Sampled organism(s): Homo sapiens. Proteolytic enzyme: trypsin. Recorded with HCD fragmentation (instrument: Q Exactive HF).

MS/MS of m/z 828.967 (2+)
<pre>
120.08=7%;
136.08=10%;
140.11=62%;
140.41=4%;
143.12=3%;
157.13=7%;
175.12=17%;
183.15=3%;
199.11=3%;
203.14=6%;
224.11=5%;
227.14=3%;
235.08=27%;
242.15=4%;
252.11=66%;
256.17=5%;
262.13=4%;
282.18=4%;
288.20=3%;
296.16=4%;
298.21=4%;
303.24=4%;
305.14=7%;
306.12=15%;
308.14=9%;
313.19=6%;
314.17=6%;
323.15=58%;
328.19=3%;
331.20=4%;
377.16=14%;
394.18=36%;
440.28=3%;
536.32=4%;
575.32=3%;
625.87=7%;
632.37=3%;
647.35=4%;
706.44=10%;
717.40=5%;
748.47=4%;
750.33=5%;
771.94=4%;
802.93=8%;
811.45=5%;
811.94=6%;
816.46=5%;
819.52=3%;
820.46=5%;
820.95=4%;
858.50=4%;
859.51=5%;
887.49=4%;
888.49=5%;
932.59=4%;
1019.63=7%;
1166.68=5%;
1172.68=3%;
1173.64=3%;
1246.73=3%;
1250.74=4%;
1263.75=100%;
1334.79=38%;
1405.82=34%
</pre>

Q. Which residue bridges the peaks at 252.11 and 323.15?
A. Observed difference: 71.04. Matching residue: alanine (A). Residue mass: 71.04.

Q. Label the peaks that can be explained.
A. 1263.75 y10; 252.11 b2; 323.15 b3; 1334.79 y11; 394.18 b4; 1405.82 y12; 235.08 b2-NH3; 175.12 y1; 306.12 b3-NH3; 377.16 b4-NH3; 1019.63 y8; 305.14 b3-H2O; 120.08 F immonium; 820.46 p-NH3(2+); 224.11 a2; 1166.68 y9; 748.47 y6; 932.59 y7; 771.94 y13(2+); 536.32 y4; 632.37 y10(2+); 1246.73 y10-NH3; 288.20 y2

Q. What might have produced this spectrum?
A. NHAAPFSK[Propionyl]VLTFLR, probability 90%

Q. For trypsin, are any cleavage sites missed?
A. No site was missed.

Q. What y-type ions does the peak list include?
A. y1, y2, y4, y6, y7, y8, y9, y10, y11, y12 and y13.

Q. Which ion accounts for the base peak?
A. The ion y10 accounts for m/z 1263.75: the last 10 residues (PFSKVLTFLR), charge 1+.

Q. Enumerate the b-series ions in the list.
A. b2, b3 and b4.